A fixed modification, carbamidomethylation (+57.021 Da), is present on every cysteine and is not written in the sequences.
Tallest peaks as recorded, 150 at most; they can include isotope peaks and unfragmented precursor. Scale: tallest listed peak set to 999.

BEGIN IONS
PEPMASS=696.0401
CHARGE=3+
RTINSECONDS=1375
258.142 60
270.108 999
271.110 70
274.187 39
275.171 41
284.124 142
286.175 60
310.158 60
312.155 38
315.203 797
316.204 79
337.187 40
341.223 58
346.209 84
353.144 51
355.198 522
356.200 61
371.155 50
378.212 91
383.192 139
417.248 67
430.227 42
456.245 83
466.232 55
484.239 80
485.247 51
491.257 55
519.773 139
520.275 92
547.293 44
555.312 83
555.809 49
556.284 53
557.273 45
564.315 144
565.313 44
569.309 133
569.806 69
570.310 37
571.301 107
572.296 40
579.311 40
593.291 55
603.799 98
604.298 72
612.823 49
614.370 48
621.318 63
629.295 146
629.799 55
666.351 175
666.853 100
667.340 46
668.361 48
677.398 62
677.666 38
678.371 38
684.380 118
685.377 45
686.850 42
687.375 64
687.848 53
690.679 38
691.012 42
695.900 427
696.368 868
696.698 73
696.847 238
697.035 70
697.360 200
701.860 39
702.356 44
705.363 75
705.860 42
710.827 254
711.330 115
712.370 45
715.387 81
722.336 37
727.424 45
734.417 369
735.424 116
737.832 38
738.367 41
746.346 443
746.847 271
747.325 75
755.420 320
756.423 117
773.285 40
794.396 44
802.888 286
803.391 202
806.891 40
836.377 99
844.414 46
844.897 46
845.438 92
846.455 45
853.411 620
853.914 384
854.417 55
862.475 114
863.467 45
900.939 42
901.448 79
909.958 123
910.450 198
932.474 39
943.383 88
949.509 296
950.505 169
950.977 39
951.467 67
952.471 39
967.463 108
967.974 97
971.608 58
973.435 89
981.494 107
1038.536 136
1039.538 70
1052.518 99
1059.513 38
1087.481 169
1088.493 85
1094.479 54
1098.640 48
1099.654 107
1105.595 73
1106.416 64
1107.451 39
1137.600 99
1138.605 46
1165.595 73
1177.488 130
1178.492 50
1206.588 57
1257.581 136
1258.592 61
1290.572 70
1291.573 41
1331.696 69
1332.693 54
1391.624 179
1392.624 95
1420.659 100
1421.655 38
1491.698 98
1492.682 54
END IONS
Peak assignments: 258.142 [y2-NH3+], 275.171 [y2+], 284.124 [internal PEG], 346.209 [y3+], 378.212 [b7++], 417.248 [y4+], 485.247 [internal AYHI], 491.257 [b9++], 519.773 [b10++], 520.275 [b10++ 13C], 547.293 [y5-NH3+], 564.315 [y5+], 565.313 [y5+ 13C], 569.309 [b11++], 569.806 [b11++ 13C], 570.310 [b11++ 13C2], 571.301 [b5+], 612.823 [b12++], 666.351 [y13++], 666.853 [y13++ 13C], 677.398 [y6+], 684.380 [b6+], 685.377 [b6+ 13C], 701.860 [y14++], 702.356 [y14++ 13C], 705.363 [b14++], 705.860 [b14++ 13C], 727.424 [a7+], 734.417 [y7+], 735.424 [y7+ 13C], 755.420 [b7+], 756.423 [b7+ 13C], 862.475 [y8+], 932.474 [y9-NH3+], 949.509 [y9+], 950.505 [y9+ 13C], 1038.536 [b10+], 1039.538 [b10+ 13C], 1105.595 [y11+], 1137.600 [b11+], 1138.605 [b11+ 13C], 1331.696 [y13+], 1332.693 [y13+ 13C]
Matches:
* KAAYHIAPEGVSQGLFAAQK (very strong, 99%)
Mods: none
Calculated monoisotopic mass: 2085.1007 Da
Share of listed intensity explained: 25%
Bond coverage: 13 of 19
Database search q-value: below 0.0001
Protein's organism: Myxococcus xanthus
Residues the ladder does not order: K1-H5, P8-E9, Q19-K20
Looks chimeric with: GPDITIAYGINHNEYDPAK, charge 3, m/z 696.67; its peaks: 270.108 [b3+], 315.203 [y3+], 383.192 [b4+], 430.227 [y4+], 484.239 [b5+], 593.291 [y5+], 668.361 [b7+], 722.336 [y6+], 836.377 [y7+], 973.435 [y8+], 1087.481 [y9+], 1257.581 [y11+]

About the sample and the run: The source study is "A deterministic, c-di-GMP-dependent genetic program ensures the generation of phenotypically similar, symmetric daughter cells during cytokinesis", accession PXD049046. Sampled organism(s): Myxococcus xanthus. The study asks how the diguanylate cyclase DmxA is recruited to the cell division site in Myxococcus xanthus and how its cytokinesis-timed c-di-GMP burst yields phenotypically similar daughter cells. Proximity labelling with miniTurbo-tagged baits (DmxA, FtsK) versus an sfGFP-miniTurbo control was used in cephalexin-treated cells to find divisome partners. The sample: material: cells; treatment: biotin 100 µM and cephalexin 35 µg/ml; time: 4 h; medium: 1% CTT liquid medium; extract: streptavidin enrichment of biotinylated proteins, on-bead tryptic digest. Protease used: trypsin. MS/MS on Orbitrap Exploris 480, fragmentation by HCD.